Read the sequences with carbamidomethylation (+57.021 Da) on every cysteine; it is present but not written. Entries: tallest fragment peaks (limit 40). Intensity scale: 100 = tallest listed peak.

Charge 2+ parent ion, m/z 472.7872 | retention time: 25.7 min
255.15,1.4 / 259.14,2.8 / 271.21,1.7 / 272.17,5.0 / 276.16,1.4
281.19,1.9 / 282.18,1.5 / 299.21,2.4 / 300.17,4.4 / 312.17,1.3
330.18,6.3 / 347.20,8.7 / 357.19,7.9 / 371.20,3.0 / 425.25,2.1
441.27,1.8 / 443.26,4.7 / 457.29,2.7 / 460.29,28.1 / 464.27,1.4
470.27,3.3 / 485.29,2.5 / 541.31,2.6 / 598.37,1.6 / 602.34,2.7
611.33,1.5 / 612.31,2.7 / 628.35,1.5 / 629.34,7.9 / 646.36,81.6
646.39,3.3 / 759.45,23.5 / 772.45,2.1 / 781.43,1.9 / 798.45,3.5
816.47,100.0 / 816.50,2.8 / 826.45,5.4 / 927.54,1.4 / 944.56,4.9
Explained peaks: y7 = 816.47 | y5 = 646.36 | y4 = 460.29 | y6 = 759.45 | y3 = 347.20 | int. GIW = 357.19 | y5-NH3 = 629.34 | y3-NH3 = 330.18 | int. IW-CO = 272.17 | parent = 944.56 | y4-NH3 = 443.26 | int. IW = 300.17 | int. GIWL = 470.27 | int. WLA = 371.20 | y2-NH3 = 259.14 | a4 = 457.29 | b4 = 485.29 | b3 = 299.21 | b3-H2O = 281.19 | a3 = 271.21 | b5 = 598.37 | b3-NH3 = 282.18 | y5-H2O = 628.35 | parent-NH3++ = 464.27 | y2 = 276.16
Top hit: KGIWLATR
Est. probability: 0.99
Formula: C44H73N13O10
Mass error: -0.5 ppm
Backbone bonds with an ion: 6 of 7
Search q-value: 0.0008
Measured neutral mass: 943.560 Da
Order not fixed by the main ion series: T7-R8

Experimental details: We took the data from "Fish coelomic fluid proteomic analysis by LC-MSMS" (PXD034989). The protein sample was treated with trypsin for digestion. Mass spectrometer used: timsTOF Pro.